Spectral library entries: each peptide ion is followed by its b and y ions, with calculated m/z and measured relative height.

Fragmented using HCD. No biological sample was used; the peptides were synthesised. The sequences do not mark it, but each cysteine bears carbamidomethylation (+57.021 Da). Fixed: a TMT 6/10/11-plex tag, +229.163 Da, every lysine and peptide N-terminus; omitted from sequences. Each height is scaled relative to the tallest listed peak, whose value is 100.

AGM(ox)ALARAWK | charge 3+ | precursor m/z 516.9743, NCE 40
281.681 4 y_2^2
301.207 22 b_1
317.200 2 y_3^2
358.229 20 b_2
376.276 96 y_1
395.250 7 y_4^2
430.769 10 y_5^2
458.765 8 b_7^2
487.311 21 y_6^2
494.284 3 b_8^2
505.264 20 b_3
522.829 82 y_7^2
562.355 88 y_2
576.301 33 b_4
633.392 100 y_3
689.385 15 b_5
760.422 4 b_6
789.493 2 y_4
860.530 3 y_5
1044.652 2 y_7

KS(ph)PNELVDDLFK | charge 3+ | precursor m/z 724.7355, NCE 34
294.218 15 b_1^2
376.276 63 y_1
377.717 100 b_2^2
483.265 22 b_4^2
523.344 56 y_2
547.786 68 b_5^2
587.428 6 b_1
604.328 47 b_6^2
636.428 55 y_3
653.862 34 b_7^2
709.890 4 y_10^2
711.376 29 b_8^2
751.455 46 y_4
768.889 29 b_9^2
825.431 7 b_10^2
866.482 54 y_5
898.965 3 b_11^2
965.551 31 y_6
1078.635 15 y_7
1207.677 8 y_8
1418.773 31 y_10

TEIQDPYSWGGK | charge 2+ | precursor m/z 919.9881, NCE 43
331.218 37 b_1
376.276 18 y_1
433.297 17 y_2
460.260 100 b_2
490.319 37 y_3
573.345 23 b_3
676.398 14 y_4
701.403 13 b_4
763.430 12 y_5
816.430 36 b_5
926.493 3 y_6
1023.546 15 y_7
1138.573 1 y_8

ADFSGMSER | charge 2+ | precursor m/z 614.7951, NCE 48
175.119 100 y_1
301.207 24 b_1
304.162 9 y_2
391.194 8 y_3
416.234 95 b_2
522.234 3 y_4
563.303 22 b_3
579.255 6 y_5
650.335 25 b_4
666.288 6 y_6
707.356 43 b_5
813.356 20 y_7
838.397 5 b_6
928.383 2 y_8

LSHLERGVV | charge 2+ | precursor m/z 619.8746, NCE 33
343.254 67 b_1
430.277 67 y_4
483.290 100 b_6^2
561.335 67 b_8^2
809.472 33 b_5
896.495 67 y_8